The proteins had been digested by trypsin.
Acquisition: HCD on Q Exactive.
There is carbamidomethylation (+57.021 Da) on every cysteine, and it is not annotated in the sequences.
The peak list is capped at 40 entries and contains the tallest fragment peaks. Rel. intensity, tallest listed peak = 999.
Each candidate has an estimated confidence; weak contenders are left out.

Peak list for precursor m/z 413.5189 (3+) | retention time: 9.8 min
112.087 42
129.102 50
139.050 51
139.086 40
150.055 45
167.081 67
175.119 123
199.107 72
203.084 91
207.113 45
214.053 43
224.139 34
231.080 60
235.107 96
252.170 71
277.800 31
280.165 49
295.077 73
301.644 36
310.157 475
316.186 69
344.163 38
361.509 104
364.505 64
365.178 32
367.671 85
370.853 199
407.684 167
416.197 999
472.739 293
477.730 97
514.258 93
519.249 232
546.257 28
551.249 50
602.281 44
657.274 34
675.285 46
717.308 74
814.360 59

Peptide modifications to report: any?
Yes, this peptide has oxidation on M1 and oxidation on M2.

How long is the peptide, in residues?
Residues: 9.

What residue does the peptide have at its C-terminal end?
That is arginine (R).

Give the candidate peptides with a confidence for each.
- M(ox)M(ox)IPDCQRR (confidence 0.99)

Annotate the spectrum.
416.197: y6++
310.157: y4++
472.739: y7++
407.684: y6-NH3++
175.119: y1
514.258: y8-CH4SO++
367.671: y5++
717.308: y5-NH3
295.077: b2
364.505: y8+++
231.080: b2-CH4SO
814.360: y6-NH3
602.281: y4-NH3
112.087: Imm-R-NH3
344.163: b3-CH4SO
301.644: y4-NH3++
657.274: int. PDCQR
277.800: y6+++
546.257: y8++